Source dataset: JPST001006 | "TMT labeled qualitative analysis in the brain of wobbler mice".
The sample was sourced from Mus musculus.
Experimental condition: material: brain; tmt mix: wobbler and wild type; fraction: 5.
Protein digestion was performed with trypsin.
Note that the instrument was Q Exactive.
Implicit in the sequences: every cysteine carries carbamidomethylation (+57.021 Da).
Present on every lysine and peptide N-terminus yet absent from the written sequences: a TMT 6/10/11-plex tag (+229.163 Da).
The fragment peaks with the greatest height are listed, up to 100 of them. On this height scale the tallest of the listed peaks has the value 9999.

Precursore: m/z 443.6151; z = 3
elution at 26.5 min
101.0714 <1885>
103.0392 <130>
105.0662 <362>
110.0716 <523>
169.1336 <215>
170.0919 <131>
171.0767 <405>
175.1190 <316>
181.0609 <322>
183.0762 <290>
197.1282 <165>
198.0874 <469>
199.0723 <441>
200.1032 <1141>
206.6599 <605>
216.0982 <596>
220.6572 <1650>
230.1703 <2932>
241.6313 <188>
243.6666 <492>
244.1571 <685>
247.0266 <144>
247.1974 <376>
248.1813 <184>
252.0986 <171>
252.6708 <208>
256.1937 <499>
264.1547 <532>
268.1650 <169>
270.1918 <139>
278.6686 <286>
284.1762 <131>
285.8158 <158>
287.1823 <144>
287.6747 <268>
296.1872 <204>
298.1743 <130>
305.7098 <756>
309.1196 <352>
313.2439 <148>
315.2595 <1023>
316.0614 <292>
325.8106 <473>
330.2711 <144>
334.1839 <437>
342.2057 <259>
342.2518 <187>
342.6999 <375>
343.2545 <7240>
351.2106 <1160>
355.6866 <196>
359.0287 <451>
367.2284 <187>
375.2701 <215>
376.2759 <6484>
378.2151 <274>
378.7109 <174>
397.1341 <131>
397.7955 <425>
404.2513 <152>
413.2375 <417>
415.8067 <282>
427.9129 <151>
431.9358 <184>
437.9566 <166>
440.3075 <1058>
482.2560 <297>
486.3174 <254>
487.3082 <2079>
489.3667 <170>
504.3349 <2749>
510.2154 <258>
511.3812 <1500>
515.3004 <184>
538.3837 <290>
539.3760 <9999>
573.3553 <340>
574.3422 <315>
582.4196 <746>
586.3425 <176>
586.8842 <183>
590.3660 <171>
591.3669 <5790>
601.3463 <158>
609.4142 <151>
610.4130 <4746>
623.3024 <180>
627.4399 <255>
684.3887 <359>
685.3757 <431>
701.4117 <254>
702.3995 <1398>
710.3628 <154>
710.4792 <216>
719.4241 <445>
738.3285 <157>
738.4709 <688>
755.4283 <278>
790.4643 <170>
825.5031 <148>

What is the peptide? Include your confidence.
LPVAQSQK
Confidence: 99%
Other candidates: none close

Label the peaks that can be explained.
mz,ion
539.3760,b3
343.2545,b1
376.2759,y1
591.3669,y3
610.4130,b4
230.1703,whole tag
504.3349,y2
487.3082,y2-NH3
101.0714,Imm-Q
511.3812,a3
702.3995,y4-NH3
351.2106,y4-H2O^2+
200.1032,int. AQ
440.3075,b2
315.2595,a1
582.4196,a4
738.4709,b5
244.1571,y2-NH3^2+
216.0982,int. QS
198.0874,int. QS-H2O
719.4241,y4
573.3553,y3-H2O
574.3422,y3-NH3
287.6747,y3-NH3^2+
701.4117,y4-H2O
710.4792,a5
169.1336,int. PV-CO
252.6708,y2^2+
296.1872,y3^2+
790.4643,y5
268.1650,int. PVA
197.1282,int. PV
825.5031,b6
287.1823,y3-H2O^2+

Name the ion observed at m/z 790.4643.
m/z 790.4643 corresponds to y5, i.e. the last 5 residues (AQSQK), charge 1+.

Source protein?
MICOS complex subunit Mic60 (Immt, Q8CAQ8), residues 123 to 130.